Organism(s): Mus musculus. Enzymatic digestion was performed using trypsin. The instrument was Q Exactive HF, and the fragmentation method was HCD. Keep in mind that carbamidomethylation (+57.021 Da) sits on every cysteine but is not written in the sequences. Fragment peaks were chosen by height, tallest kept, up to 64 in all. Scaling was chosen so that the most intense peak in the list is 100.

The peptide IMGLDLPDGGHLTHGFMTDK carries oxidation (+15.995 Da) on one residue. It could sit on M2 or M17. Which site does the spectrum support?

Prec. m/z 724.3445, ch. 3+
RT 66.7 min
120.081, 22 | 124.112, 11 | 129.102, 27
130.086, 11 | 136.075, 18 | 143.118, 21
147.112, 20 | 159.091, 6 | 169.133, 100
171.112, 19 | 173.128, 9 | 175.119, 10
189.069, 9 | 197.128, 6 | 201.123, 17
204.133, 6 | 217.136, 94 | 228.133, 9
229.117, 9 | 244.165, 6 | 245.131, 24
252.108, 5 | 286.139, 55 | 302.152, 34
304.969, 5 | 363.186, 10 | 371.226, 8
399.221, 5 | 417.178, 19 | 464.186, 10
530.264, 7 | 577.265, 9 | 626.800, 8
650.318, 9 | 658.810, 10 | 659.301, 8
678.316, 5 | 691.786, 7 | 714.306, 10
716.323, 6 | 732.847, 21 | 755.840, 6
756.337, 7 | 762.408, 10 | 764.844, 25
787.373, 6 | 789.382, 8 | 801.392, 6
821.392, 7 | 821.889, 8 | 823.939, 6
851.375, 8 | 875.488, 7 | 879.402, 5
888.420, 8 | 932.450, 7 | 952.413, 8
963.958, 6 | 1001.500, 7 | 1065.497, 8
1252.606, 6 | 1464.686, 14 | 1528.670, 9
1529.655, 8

Compatible with b2 at 245.131, b3 at 302.152 and y14^2+ at 764.844: M17. Not compatible: M2. The modified residue is M17: IMGLDLPDGGHLTHGFM[Oxidation]TDK.

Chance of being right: 0.99
Peaks accounted for: 120.081 (imm F); 129.102 (y1-18); 130.086 (y1-17); 147.112 (y1); 217.136 (a2); 245.131 (b2); 252.108 (internal GGH); 286.139 (internal GLD); 302.152 (b3); 363.186 (y3); 399.221 (internal GLDL); 417.178 (y7-18^2+); 464.186 (internal PDGGH); 530.264 (b5); 658.810 (y12^2+); 714.306 (y6); 716.323 (y13^2+); 732.847 (y14-64^2+); 755.840 (y14-18^2+); 756.337 (y14-17^2+); 764.844 (y14^2+); 787.373 (y7-64); 789.382 (y15-64^2+); 821.392 (y15^2+); 821.889 (y15^2+ 13C); 851.375 (y7); 888.420 (y8-64); 952.413 (y8); 963.958 (y18^2+); 1001.500 (y9-64); 1065.497 (y9); 1252.606 (y12-64); 1464.686 (y14-64); 1528.670 (y14)